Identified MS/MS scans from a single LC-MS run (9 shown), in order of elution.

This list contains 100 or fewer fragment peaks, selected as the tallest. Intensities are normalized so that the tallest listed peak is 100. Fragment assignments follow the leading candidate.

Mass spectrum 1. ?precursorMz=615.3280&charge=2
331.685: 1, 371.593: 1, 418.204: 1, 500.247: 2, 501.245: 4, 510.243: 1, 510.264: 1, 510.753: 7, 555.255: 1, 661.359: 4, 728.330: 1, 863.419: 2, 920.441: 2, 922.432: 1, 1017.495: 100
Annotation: 661.359 (y6), 863.419 (y8 +SD), 920.441 (y9 +G), 1017.495 (y10 +P), 500.247 (y10-H2O²⁺), 418.204 (int SSSR)
Best candidate: LVPGSDSSSRPK
Certainty: 0.90
Cleavages seen: 4 of 11 | Order not shown by the fragments: L1-V2, S5-D6, S7-K12

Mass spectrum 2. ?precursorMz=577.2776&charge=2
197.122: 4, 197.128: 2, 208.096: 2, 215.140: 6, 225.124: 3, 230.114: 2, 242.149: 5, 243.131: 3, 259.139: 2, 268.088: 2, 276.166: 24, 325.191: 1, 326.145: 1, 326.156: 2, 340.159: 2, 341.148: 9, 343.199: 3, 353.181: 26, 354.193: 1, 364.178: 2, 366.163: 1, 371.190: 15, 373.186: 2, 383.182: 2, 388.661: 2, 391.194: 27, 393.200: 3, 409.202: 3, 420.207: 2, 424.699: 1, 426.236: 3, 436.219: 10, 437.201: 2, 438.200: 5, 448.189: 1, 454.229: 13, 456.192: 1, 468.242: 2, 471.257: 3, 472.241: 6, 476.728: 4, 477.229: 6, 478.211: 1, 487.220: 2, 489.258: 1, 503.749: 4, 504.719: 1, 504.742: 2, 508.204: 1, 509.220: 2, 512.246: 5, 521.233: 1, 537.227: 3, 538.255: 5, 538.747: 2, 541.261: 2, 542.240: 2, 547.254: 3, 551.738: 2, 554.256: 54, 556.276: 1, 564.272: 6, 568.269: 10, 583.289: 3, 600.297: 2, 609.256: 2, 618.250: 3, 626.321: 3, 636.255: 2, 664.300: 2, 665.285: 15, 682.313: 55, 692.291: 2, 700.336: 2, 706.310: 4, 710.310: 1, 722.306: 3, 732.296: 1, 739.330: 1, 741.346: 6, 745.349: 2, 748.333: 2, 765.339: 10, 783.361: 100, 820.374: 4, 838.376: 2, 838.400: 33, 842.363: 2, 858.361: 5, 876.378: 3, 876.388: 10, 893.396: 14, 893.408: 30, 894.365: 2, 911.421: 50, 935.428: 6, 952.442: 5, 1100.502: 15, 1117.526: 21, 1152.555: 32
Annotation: 276.166 (y2 +TR), 391.194 (y3 +D), 554.256 (y4 +Y), 682.313 (y5 +Q), 783.361 (y6 +T), 911.421 (y7 +Q), 243.131 (b2 +EL), 371.190 (b3 +Q), 472.241 (b4 +T), 600.297 (b5 +Q), 259.139 (y2-NH3), 373.186 (y3-H2O), 537.227 (y4-NH3), 664.300 (y5-H2O), 665.285 (y5-NH3), 383.182 (y6-H2O²⁺), 893.408 (y7-H2O), 503.749 (y8-H2O²⁺), 225.124 (b2-H2O), 353.181 (b3-H2O), 454.229 (b4-H2O), 745.349 (b6-H2O), 215.140 (a2), 343.199 (a3), 568.269 (precursor-H2O²⁺), 230.114 (int QT), 242.149 (int LQ), 471.257 (int LQTQ), 508.204 (int TQYD), 521.233 (int QTQY)
Best candidate: ELQTQYDTR
Certainty: 0.99
Cleavages seen: 6 of 8 | Order not shown by the fragments: E1-L2, T8-R9

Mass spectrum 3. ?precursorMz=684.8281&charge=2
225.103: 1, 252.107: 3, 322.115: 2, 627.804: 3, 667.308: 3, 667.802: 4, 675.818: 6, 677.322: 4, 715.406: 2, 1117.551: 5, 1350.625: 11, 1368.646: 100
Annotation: 715.406 (y6), 1117.551 (y10), 627.804 (y11²⁺ +H), 252.107 (b2 +NH), 322.115 (b3-NH3), 675.818 (precursor-H2O²⁺), 1368.646 (precursor)
Best candidate: NHSGEENEALLR
Certainty: 0.90
Cleavages seen: 3 of 11 | Order not shown by the fragments: S3-E6, N7-R12

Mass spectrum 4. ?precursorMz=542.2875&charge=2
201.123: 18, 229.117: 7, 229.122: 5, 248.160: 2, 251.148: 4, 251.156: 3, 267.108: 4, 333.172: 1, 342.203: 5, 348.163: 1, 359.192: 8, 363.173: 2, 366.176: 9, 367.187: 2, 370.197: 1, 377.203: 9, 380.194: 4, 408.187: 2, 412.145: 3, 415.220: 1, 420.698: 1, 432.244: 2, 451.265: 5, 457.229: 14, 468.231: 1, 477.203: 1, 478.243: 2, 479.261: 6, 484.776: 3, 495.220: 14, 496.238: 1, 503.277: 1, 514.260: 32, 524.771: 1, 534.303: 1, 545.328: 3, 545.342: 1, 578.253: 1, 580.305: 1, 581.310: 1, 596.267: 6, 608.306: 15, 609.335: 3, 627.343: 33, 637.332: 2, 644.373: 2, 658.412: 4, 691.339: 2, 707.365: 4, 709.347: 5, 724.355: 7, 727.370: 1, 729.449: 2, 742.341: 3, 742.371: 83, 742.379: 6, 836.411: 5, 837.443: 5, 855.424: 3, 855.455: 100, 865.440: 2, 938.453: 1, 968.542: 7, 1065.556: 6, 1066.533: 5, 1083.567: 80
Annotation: 248.160 (y2 +TK), 377.203 (y3 +E), 514.260 (y4 +H), 627.343 (y5 +I), 742.371 (y6 +D), 855.455 (y7 +I), 968.542 (y8 +I), 484.776 (y8²⁺), 229.117 (b2 +DI), 342.203 (b3 +I), 457.229 (b4 +D), 707.365 (b6 +IH), 836.411 (b7 +E), 359.192 (y3-H2O), 609.335 (y5-H2O), 724.355 (y6-H2O), 363.173 (y6-NH3²⁺), 837.443 (y7-H2O), 201.123 (a2), 1083.567 (precursor), 251.148 (int IH), 267.108 (int HE), 366.176 (int DIH), 380.194 (int IHE), 479.261 (int IDIH), 495.220 (int DIHE)
Best candidate: DIIDIHETK
Certainty: 0.99
Cleavages seen: 7 of 8 | Order not shown by the fragments: T8-K9

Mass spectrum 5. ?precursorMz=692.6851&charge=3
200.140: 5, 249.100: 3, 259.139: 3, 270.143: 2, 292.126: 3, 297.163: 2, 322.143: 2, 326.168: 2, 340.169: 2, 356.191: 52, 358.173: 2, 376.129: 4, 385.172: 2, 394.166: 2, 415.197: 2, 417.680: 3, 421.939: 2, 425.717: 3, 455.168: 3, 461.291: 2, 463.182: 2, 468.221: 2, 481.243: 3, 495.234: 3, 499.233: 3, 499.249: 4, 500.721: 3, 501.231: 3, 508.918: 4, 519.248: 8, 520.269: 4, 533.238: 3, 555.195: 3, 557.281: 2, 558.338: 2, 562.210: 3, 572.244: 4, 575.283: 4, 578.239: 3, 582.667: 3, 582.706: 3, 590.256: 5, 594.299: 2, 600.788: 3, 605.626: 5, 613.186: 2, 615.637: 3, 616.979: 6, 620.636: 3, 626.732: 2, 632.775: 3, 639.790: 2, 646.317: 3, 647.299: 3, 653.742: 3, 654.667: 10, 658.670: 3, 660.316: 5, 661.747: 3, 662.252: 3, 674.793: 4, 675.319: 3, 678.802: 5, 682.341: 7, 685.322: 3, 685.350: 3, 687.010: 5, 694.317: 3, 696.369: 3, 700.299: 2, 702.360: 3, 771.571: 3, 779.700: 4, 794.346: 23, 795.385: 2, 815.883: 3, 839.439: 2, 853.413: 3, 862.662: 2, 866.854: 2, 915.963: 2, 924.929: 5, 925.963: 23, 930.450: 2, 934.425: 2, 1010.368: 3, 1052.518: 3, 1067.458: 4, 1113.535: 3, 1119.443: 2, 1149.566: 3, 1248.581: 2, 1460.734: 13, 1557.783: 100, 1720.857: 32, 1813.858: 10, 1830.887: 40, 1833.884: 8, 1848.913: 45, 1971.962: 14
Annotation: 685.350 (y5), 1113.535 (y9), 557.281 (y9²⁺), 682.341 (y11²⁺ +HI), 1460.734 (y12 +P), 1557.783 (y13 +P), 1720.857 (y14 +Y), 1848.913 (y15 +Q), 616.979 (y15³⁺), 654.667 (y16³⁺ +I), 356.191 (b3 +NIQ), 519.248 (b4 +Y), 425.717 (b7²⁺ +PPH), 696.369 (b12²⁺), 1830.887 (y15-H2O), 915.963 (y15-H2O²⁺), 200.140 (a2), 687.010 (precursor-NH3³⁺), 292.126 (int QY), 358.173 (int YPP), 495.234 (int YPPH), 558.338 (int PPHII)
Best candidate: NIQYPPHIISNNPEHFR
Certainty: 0.98
Cleavages seen: 9 of 16 | Order not shown by the fragments: I9-N12, P13-R17

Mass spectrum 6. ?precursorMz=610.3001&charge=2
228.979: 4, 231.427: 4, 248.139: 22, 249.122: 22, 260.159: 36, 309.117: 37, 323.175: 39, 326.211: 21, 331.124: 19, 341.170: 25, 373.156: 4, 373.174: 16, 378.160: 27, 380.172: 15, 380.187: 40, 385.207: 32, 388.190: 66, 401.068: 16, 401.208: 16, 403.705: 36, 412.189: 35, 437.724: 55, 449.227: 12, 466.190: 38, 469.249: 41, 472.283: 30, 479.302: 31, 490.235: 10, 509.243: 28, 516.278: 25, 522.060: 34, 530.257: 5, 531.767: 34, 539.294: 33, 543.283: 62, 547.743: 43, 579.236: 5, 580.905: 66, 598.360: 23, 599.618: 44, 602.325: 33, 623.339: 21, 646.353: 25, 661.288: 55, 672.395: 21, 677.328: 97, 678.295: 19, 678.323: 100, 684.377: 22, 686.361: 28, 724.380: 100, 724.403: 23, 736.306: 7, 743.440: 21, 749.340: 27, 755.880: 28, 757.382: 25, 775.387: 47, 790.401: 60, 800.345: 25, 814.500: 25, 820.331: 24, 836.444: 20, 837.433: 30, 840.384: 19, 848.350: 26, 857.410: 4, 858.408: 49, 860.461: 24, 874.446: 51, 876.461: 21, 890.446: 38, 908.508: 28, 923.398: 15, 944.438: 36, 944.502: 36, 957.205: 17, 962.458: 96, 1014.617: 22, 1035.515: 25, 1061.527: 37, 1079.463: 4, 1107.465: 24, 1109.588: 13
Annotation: 401.208 (y3 +EPR), 530.257 (y4 +E), 677.328 (y5 +F), 790.401 (y6 +L), 962.458 (y8 +DG), 1061.527 (y9 +V), 373.174 (b4), 543.283 (b6 +GL), 944.438 (y8-H2O), 412.189 (b5-H2O)
Best candidate: TGVDGLFEEPR
Certainty: 0.99
Cleavages seen: 7 of 10 | Order not shown by the fragments: T1-G2, E9-R11

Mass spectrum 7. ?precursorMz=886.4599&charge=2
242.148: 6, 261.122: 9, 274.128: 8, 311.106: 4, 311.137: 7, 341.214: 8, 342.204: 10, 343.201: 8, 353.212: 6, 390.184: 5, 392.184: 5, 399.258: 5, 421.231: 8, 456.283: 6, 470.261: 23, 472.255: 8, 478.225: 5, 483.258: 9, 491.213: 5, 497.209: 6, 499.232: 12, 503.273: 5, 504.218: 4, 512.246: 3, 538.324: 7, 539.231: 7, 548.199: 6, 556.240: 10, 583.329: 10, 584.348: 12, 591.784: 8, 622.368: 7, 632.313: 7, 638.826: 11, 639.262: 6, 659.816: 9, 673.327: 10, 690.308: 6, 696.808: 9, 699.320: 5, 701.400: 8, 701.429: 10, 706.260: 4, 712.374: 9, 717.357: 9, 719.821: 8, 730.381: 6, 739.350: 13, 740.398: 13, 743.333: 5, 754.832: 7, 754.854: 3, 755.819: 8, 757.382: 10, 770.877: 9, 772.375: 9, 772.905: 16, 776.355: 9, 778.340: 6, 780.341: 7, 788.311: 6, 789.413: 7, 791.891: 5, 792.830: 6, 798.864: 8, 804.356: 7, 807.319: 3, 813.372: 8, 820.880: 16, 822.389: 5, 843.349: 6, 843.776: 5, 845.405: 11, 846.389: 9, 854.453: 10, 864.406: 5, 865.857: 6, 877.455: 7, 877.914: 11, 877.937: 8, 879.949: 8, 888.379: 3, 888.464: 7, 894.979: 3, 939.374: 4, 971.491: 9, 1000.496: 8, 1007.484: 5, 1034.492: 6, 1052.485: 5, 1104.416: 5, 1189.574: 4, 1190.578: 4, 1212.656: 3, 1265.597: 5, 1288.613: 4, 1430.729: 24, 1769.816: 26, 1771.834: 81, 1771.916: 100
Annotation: 701.429 (y6), 1189.574 (y10), 1430.729 (y12 +QI), 342.204 (b3 +EVI), 470.261 (b4 +Q), 730.381 (b6 +IM(ox)), 845.405 (b7 +D), 712.374 (b6-H2O), 877.455 (precursor-H2O²⁺), 877.937 (precursor-NH3²⁺), 1771.916 (precursor), 1190.578 (y10+i)
Best candidate: EVIQIM(ox)DPEQEIALK
Certainty: 0.90
Cleavages seen: 6 of 14 | Order not shown by the fragments: E1-I3, P8-E9, Q10-K15

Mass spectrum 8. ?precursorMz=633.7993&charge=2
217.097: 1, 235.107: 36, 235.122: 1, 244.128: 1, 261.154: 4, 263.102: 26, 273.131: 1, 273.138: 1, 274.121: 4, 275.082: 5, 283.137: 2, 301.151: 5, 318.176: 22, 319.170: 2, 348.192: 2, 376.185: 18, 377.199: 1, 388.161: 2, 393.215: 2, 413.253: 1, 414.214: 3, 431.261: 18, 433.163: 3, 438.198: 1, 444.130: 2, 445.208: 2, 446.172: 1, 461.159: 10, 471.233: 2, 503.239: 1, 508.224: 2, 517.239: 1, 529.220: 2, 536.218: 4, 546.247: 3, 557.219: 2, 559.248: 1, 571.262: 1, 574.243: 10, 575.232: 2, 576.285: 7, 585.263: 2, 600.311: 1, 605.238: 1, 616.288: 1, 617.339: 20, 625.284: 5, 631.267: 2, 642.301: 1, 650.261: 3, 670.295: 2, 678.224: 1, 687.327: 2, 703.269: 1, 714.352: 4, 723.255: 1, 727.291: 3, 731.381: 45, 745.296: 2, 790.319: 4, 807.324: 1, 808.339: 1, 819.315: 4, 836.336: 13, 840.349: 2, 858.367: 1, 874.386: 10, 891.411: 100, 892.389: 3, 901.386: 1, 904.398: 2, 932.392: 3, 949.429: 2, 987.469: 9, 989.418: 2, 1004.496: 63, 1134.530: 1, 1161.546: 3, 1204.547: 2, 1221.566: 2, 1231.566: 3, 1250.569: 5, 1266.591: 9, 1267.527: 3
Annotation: 261.154 (y2 +NK), 318.176 (y3 +G), 431.261 (y4 +L), 617.339 (y5 +W), 731.381 (y6 +N), 891.411 (y7 +C(cam)), 1004.496 (y8 +I), 576.285 (y9²⁺ +F), 263.102 (b2 +DF), 376.185 (b3 +I), 536.218 (b4 +C(cam)), 650.261 (b5 +N), 836.336 (b6 +W), 949.429 (b7 +L), 244.128 (y2-NH3), 301.151 (y3-NH3), 600.311 (y5-NH3), 714.352 (y6-NH3), 874.386 (y7-NH3), 987.469 (y8-NH3), 1134.530 (y9-NH3), 819.315 (b6-NH3), 932.392 (b7-NH3), 989.418 (b8-NH3), 235.107 (a2), 348.192 (a3), 508.224 (a4), 808.339 (a6), 625.284 (precursor-NH3²⁺), 1266.591 (precursor), 274.121 (int IC(cam)), 275.082 (int C(cam)N), 388.161 (int IC(cam)N), 414.214 (int NWL), 461.159 (int C(cam)NW), 471.233 (int NWLG), 574.243 (int IC(cam)NW)
Best candidate: DFIC(cam)NWLGNK
Certainty: 0.99
Cleavages seen: 8 of 9 | Order not shown by the fragments: N9-K10

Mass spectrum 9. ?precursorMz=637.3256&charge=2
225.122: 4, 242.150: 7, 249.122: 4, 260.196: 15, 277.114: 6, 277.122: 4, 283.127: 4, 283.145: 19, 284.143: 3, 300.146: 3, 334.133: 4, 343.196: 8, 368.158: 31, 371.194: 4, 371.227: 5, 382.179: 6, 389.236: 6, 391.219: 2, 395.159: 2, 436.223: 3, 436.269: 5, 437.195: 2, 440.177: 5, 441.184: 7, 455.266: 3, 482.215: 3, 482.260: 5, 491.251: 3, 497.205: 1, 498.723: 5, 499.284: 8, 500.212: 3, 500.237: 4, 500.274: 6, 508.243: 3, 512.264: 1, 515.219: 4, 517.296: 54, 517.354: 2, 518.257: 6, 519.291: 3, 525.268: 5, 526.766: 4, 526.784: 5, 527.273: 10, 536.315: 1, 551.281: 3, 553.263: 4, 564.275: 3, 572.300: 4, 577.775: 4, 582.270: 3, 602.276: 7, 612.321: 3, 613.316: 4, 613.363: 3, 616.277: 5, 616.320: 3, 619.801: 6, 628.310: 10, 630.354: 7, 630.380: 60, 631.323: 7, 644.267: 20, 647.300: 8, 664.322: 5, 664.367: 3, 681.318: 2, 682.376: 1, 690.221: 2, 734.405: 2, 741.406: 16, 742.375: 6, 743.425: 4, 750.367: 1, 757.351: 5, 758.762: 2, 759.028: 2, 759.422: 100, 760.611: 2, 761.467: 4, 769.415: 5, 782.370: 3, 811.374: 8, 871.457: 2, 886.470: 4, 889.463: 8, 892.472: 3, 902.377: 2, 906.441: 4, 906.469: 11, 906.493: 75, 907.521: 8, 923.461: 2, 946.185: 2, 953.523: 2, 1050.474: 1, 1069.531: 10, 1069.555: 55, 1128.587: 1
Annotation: 260.196 (y2 +LK), 389.236 (y3 +E), 517.296 (y4 +Q), 630.380 (y5 +L), 759.422 (y6 +E), 906.493 (y7 +F), 1069.555 (y8 +Y), 368.158 (b3 +GFY), 644.267 (b5 +FE), 757.351 (b6 +L), 371.227 (y3-H2O), 499.284 (y4-H2O), 500.274 (y4-NH3), 741.406 (y6-H2O), 889.463 (y7-NH3), 526.766 (y8-NH3²⁺), 616.277 (a5), 242.150 (int LQ), 371.194 (int ELQ), 440.177 (int YFE), 500.237 (int ELQE), 518.257 (int FELQ), 553.263 (int YFEL)
Best candidate: GFYFELQELK
Certainty: 0.99
Cleavages seen: 7 of 9 | Order not shown by the fragments: G1-F2, L9-K10

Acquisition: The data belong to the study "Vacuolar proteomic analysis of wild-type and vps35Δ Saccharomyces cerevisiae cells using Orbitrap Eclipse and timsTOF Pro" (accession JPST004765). Sample organism: Saccharomyces cerevisiae. Conditions of this sample: strain: BY4741; material: isolated vacuoles; genotype: wild type; time: stationary phase. Proteolysis was carried out with trypsin.